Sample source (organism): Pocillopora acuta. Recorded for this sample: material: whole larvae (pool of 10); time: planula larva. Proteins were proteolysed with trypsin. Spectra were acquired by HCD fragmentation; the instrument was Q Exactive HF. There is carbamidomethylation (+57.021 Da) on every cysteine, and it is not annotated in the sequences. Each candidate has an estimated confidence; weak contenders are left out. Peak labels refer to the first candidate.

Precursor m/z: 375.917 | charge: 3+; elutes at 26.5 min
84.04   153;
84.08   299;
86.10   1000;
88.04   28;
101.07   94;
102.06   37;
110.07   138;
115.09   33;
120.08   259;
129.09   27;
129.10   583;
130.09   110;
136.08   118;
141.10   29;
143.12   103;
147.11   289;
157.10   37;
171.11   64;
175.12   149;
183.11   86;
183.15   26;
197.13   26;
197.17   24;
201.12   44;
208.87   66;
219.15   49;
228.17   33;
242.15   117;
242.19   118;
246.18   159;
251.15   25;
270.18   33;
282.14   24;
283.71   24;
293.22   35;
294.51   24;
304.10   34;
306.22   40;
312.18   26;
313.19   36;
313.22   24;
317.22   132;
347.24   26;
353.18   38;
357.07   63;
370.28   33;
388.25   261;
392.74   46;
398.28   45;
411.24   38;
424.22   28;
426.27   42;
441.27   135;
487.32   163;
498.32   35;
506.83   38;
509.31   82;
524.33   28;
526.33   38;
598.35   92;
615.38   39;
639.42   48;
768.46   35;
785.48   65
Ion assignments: 84.04 is imm Q-NH3, 84.08 is imm K-NH3, 86.10 is imm L/I, 101.07 is imm Q, 129.10 is y1-H2O, 130.09 is y1-NH3, 143.12 is int. GL-CO, 147.11 is y1, 157.10 is int. VG, 171.11 is int. GL, 228.17 is y2-H2O, 242.15 is int. LQ, 242.19 is b2, 246.18 is y2, 270.18 is int. VGL, 317.22 is y3, 370.28 is a4, 388.25 is y4, 398.28 is b4, 487.32 is y5, 498.32 is y10-NH3++, 506.83 is y10++, 598.35 is y6-NH3, 615.38 is y6, 639.42 is b6, 768.46 is y8-NH3, 785.48 is y8
Leading candidate: LKVGLQVAAVK - 99%
Molecular formula: C52H96N14O13
Explained intensity: 68%
Backbone bonds with an ion: 10 of 10
Stretches of unproven order: none